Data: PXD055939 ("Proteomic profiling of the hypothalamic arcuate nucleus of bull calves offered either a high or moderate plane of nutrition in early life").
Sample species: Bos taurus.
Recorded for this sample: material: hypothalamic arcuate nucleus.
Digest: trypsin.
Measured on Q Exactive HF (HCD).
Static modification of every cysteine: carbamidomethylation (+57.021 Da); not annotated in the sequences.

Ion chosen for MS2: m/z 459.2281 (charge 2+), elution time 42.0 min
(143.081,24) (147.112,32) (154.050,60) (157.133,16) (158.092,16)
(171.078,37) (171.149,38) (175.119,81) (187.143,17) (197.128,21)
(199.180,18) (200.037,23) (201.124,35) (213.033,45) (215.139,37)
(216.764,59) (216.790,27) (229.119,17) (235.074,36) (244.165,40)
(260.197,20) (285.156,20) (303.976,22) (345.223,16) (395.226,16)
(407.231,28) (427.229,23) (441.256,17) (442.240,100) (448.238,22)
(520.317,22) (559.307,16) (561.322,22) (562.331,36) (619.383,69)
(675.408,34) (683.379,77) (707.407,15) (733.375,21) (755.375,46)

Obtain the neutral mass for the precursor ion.
(m/z − 1.00728) × 2 = 916.442 Da.

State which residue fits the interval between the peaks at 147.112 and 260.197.
Delta = 113.085; match: leucine or isoleucine (L/I) (residue mass 113.084).

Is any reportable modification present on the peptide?
Yes (oxidation on M2 and oxidation on M5).

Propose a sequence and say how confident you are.
1) SM(ox)YLM(ox)IK, probability 99%

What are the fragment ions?
683.379,y5
619.383,y5-CH4SO
171.078,b2-CH4SO
235.074,b2
147.112,y1
407.231,y3
427.229,precursor-CH4SO^2+
520.317,y4
260.197,y2

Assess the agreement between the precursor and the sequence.
Calculated m/z: 459.2272; error: +2.0 ppm.

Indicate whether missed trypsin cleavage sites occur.
None.